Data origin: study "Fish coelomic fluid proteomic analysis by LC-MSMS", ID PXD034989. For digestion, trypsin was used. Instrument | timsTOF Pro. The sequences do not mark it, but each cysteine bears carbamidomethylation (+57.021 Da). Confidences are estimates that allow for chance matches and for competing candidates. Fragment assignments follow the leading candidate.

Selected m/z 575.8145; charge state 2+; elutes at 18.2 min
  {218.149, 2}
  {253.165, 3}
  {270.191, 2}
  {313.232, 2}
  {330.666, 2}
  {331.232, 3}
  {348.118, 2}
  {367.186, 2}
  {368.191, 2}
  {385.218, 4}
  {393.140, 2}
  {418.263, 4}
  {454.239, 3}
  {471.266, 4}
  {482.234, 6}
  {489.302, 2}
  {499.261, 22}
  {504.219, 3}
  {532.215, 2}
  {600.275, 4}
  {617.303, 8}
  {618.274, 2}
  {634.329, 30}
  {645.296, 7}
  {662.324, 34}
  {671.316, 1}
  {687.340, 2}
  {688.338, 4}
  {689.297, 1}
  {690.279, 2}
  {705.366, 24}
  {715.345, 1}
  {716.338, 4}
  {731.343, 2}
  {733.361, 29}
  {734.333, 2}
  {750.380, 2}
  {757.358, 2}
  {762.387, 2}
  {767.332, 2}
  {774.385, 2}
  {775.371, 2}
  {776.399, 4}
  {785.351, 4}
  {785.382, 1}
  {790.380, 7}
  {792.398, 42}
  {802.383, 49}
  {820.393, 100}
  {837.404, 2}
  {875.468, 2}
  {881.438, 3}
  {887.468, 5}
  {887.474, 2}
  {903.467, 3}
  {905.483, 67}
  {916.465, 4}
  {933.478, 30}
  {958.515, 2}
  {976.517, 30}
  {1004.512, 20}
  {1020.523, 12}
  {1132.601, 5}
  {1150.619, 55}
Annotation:
218.149: y2+
331.232: y3+
418.263: y4+
489.302: y5+
881.438: y8+
270.191: b2+
385.218: b3+
499.261: b4+
662.324: b5+
733.361: b6+
367.186: b6++
820.393: b7+
933.478: b8+
1004.512: b9+
253.165: b2-NH3+
368.191: b3-NH3+
482.234: b4-NH3+
645.296: b5-NH3+
715.345: b6-H2O+
716.338: b6-NH3+
802.383: b7-H2O+
471.266: a4+
634.329: a5+
705.366: a6+
792.398: a7+
905.483: a8+
976.517: a9+
1150.619: prec+
393.140: int DNY
Best candidate: LRDNYASLAK [confident, 99%]
PTMs: none
Matched intensity: 85%
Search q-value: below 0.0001
Source protein: C-type lectin domain-containing protein (LOC100301666, A0A8C7SWX8)
Protein positions: 77-86
Precursor neutral mass: 1149.614 Da